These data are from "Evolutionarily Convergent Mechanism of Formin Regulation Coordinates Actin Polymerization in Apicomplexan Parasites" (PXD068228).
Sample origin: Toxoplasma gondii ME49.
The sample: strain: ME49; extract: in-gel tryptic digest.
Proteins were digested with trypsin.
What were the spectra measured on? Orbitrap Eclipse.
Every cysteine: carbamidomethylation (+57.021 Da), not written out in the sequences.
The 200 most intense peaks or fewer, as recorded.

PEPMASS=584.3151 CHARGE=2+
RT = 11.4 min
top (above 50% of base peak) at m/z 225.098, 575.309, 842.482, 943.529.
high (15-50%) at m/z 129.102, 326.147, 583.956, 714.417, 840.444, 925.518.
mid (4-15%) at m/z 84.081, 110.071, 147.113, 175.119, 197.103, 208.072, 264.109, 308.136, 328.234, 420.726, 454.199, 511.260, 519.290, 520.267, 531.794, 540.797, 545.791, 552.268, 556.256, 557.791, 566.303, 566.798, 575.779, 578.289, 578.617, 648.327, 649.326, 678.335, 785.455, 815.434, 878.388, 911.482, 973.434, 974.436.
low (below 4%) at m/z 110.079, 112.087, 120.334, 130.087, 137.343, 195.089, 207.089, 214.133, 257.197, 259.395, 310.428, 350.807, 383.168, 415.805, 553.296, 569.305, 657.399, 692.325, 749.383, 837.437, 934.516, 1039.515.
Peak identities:
- y1 +K, 147.11
- y6, 657.40
- y7 +G, 714.42
- y8 +A, 785.46
- y9 +G, 842.48
- y10 +T, 943.53
- y11^2+ +H, 540.80
- b2 +SH, 225.10
- b3 +T, 326.15
- b4 +G, 383.17
- b5 +A, 454.20
- b9, 837.44
- b11^2+ +PS, 511.26
- y1-H2O, 129.10
- y1-NH3, 130.09
- y10-H2O, 925.52
- y11-H2O^2+, 531.79
- b2-H2O, 207.09
- b3-H2O, 308.14
- a2, 197.10
- precursor-H2O^2+, 575.31
- immonium K-NH3, 84.08
- immonium H, 110.07
- immonium R-NH3, 112.09
Top candidate: SHTGAGGLRPSK (confidence 99%)
Modifications: none
Calculated mass: 1166.6156 Da
Explained intensity: 64%
Backbone bonds with an ion: 8 of 11
Protein: guanylate cyclase (TGME49_254370, S8GT16)
Taxon: Toxoplasma gondii